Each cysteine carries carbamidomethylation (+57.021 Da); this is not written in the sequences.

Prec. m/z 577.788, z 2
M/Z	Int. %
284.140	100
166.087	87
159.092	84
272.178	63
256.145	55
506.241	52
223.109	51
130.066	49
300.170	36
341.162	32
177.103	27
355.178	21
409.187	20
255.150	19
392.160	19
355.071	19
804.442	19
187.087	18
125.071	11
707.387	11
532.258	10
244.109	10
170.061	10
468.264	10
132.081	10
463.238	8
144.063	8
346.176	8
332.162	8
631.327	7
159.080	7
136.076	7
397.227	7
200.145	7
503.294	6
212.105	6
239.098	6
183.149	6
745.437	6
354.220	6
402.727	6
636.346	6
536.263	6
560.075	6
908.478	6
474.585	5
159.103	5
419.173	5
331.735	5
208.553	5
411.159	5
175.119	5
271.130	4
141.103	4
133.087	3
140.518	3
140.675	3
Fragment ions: Y immonium (136.076), W immonium (159.092), y1 (166.087), y2 (223.109), internal-WG (244.109), internal-PW-CO (256.145), a2 (272.178), internal-PW (284.140), b2 (300.170), internal-PWG (341.162), y3 (409.187), b3 (463.238), y4 (506.241), b4-H2O (532.258), b5-H2O (631.327)
First choice: WLYSVPWGF
Confidence in the match: 99%
Next best: -
Explained intensity: 60%; Cleavages seen: 6 of 8; Protein: Lactase-like protein (LCTL, Q6UWM7); Residues: 383-391; Peptide ends: one end was not made by the enzyme; Order not shown by the fragments: W1-L2, S4-V5

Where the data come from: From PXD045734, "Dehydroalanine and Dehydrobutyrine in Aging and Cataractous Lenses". This one is from Homo sapiens. Experimental condition: material: lens fiber cells; extract: urea-insoluble fraction. The proteins had been digested by trypsin. Run on Q Exactive, fragmented with HCD.